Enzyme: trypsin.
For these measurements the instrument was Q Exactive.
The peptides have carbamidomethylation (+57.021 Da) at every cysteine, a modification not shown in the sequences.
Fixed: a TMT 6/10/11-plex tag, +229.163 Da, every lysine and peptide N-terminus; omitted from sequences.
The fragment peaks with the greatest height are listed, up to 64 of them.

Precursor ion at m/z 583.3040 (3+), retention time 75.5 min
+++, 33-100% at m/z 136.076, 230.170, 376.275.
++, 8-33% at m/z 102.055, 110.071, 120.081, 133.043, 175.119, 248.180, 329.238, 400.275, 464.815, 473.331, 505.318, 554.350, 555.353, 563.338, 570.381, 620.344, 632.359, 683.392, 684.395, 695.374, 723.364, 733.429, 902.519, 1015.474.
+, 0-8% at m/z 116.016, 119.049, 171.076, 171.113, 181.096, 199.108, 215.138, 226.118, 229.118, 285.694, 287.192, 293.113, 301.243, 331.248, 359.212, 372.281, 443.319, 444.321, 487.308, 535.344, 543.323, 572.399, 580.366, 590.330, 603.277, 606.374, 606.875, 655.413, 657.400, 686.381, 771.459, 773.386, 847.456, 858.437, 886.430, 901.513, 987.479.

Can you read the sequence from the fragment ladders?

The precursor m/z of 583.3040 at charge 3+ translates to a neutral mass of 1746.890 Da.

From a start of water plus a proton (19.018), the y ions read from the C-terminal end:
y1 376.275: +357.257 = K(+229.16)
y2 505.318: +129.043 = E
y3 620.344: +115.026 = D
y4 733.429: +113.085 = L/I
Last y -> MH+ (whole peptide): 1014.47 = a gap that this step does not resolve

Here is the b series, read from the N-terminus and starting from a proton (1.007):
b1 287.192: +286.185 = G with the terminal +229.16
b2 400.275: +113.083 = L/I
b3 563.338: +163.063 = Y
b4 723.364: +160.026 = C(+57.02)
b5 886.430: +163.066 = Y
b6 1015.474: +129.044 = E

Peptide match GLYCYELDEK; calc. mass 1746.890 Da. The steps do not tell L from I, so the letters chosen there are not shown by the ladders.

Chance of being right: 99%
Labelled peaks: 102.055 is E immonium | 133.043 is C(cam) immonium | 136.076 is Y immonium | 229.118 is int. LD | 230.170 is whole tag | 287.192 is b1 | 293.113 is int. YE | 372.281 is a2 | 376.275 is y1 | 400.275 is b2 | 487.308 is y2-H2O | 505.318 is y2 | 535.344 is a3 | 563.338 is b3 | 620.344 is y3 | 695.374 is a4 | 723.364 is b4 | 733.429 is y4 | 858.437 is a5 | 886.430 is b5 | 987.479 is a6 | 1015.474 is b6